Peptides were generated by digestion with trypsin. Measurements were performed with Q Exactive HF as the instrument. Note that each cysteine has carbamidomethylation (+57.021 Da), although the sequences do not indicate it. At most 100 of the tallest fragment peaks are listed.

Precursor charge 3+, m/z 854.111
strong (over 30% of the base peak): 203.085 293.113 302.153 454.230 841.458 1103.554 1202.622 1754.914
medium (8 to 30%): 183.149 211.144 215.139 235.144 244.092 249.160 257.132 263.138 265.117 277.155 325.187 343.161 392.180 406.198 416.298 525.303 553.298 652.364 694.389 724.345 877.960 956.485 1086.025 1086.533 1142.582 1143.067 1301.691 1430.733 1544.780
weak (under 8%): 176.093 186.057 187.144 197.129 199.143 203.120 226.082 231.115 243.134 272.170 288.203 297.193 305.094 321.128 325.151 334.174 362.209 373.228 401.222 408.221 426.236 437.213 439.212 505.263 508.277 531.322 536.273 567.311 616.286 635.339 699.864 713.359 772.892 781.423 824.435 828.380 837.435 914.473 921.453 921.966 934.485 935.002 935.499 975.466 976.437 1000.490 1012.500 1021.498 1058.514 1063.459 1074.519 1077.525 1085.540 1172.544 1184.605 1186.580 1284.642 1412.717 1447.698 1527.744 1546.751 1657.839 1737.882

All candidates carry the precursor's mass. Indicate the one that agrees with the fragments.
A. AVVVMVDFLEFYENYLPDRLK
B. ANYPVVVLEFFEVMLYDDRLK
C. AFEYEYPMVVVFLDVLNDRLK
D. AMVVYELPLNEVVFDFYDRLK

D fits best. Count the b and y ions that match: 2 for A, 2 for B, 2 for C and 16 for D.

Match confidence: 0.99
Peak identities:
m/z 183.149: int(LP-CO)
m/z 199.143: int(VV)
m/z 203.085: b2
m/z 203.120: int(MV-CO)
m/z 211.144: int(LP)
m/z 215.139: int(EL-CO)
m/z 226.082: int(NE-H2O)
m/z 231.115: int(MV)
m/z 235.144: int(VY-CO)
m/z 243.134: int(EL)
m/z 244.092: int(NE)
m/z 263.138: int(VY)
m/z 265.117: int(YE-CO)
m/z 293.113: int(YE)
m/z 302.153: b3
m/z 325.151: int(NEV-H2O)
m/z 325.187: int(PLN)
m/z 343.161: int(NEV)
m/z 362.209: int(VVY)
m/z 373.228: a4
m/z 392.180: int(VYE)
m/z 401.222: b4
m/z 406.198: int(YEL)
m/z 416.298: y3
m/z 454.230: int(PLNE)
m/z 505.263: int(VYEL)
m/z 531.322: y4
m/z 553.298: int(PLNEV)
m/z 652.364: int(PLNEVV)
m/z 694.389: y5
m/z 772.892: y12++
m/z 824.435: y6-NH3
m/z 841.458: y6
m/z 877.960: y14++
m/z 956.485: y7
m/z 1085.540: y8-H2O
m/z 1086.533: y8-NH3
m/z 1103.554: y8
m/z 1184.605: y9-H2O
m/z 1202.622: y9
m/z 1301.691: y10
m/z 1412.717: y11-H2O
m/z 1430.733: y11
m/z 1527.744: y12-NH3
m/z 1544.780: y12
m/z 1737.882: y14-NH3
m/z 1754.914: y14